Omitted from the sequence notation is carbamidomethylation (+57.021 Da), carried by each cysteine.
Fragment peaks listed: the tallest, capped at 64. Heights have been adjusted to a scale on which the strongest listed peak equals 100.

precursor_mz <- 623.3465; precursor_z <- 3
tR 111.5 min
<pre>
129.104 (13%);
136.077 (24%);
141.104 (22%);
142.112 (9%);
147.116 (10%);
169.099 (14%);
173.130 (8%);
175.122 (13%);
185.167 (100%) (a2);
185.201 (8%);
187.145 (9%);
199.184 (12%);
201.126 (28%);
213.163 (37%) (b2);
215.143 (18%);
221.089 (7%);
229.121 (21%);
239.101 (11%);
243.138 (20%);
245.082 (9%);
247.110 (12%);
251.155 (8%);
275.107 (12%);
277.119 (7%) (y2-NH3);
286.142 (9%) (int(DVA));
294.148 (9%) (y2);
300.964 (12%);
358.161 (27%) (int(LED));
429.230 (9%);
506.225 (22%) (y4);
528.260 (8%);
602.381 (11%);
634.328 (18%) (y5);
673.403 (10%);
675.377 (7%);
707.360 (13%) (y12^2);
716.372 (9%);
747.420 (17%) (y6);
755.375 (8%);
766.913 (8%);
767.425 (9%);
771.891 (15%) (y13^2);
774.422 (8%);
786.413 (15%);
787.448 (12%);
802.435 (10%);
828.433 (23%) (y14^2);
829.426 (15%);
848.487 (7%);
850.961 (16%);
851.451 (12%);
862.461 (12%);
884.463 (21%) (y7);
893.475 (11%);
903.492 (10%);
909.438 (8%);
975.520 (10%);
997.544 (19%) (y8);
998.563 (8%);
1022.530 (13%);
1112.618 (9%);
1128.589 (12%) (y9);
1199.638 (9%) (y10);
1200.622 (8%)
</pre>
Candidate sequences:
#1 VILEDVAMLHIKPDQF - firm, 99%
Elemental formula: C86H138N20O24S; Theoretical neutral mass: 1866.9914 Da; Matched intensity: 39%; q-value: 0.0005; Neutral mass: 1867.018 Da

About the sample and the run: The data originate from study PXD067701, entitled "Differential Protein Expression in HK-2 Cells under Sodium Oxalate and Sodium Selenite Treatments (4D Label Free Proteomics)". Sample from Homo sapiens. Experimental condition: strain: HK-2; material: cells. Cleavage enzyme: trypsin. The measurements used Q Exactive as the mass spectrometer and HCD for fragmentation.